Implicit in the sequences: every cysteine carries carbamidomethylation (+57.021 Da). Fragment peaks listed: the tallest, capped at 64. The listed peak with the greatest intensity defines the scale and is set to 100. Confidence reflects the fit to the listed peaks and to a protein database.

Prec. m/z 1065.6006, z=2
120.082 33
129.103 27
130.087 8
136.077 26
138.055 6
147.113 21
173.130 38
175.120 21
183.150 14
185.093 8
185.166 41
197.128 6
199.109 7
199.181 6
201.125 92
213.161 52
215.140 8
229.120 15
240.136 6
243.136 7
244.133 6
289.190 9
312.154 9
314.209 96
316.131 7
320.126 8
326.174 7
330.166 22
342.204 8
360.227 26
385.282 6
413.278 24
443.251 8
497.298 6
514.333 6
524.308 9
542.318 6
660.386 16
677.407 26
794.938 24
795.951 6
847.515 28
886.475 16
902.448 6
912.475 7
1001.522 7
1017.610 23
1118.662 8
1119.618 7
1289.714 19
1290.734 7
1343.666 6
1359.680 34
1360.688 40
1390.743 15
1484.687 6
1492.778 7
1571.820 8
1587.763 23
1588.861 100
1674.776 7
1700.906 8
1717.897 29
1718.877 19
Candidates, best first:
  TVLVEPTTGNTGLGIAFVAAAK - 99%
Calculated mass: 2129.1732 Da; Intensity explained: 67%; From protein: S-sulfo-L-cysteine synthase (O-acetyl-L-serine-dependent), chloroplastic (CS26, O22682); Residues: 162-183; Measured neutral mass: 2129.187 Da
Fragment assignments:
- 120.082: immonium F
- 129.103: y(1)-18
- 130.087: y(1)-17
- 147.113: y(1)
- 173.130: a(2)
- 185.166: int. VL-28
- 199.109: int. PT
- 201.125: b(2)
- 213.161: int. VL
- 229.120: int. VE
- 289.190: y(3)
- 314.209: b(3)
- 326.174: int. VEP
- 342.204: int. LVE
- 360.227: y(4)
- 385.282: a(4)
- 413.278: b(4)
- 524.308: b(5)-18
- 542.318: b(5)
- 677.407: y(7)
- 794.938: y(17)^2
- 847.515: y(9)
- 1017.610: y(11)
- 1118.662: y(12)
- 1289.714: y(14)
- 1390.743: y(15)
- 1571.820: y(17)-17
- 1588.861: y(17)
- 1700.906: y(18)-17
- 1717.897: y(18)

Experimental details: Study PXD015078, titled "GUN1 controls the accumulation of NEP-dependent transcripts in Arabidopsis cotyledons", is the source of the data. Organism(s): Arabidopsis thaliana. Conditions of this sample: strain: Col-0; genotype: wild type; material: seedlings (cotyledons); treatment: lincomycin; time: 6 days after sowing; extract: soluble protein fraction. Proteolysis was carried out with trypsin. The mass spectrometer used for acquisition was Q Exactive.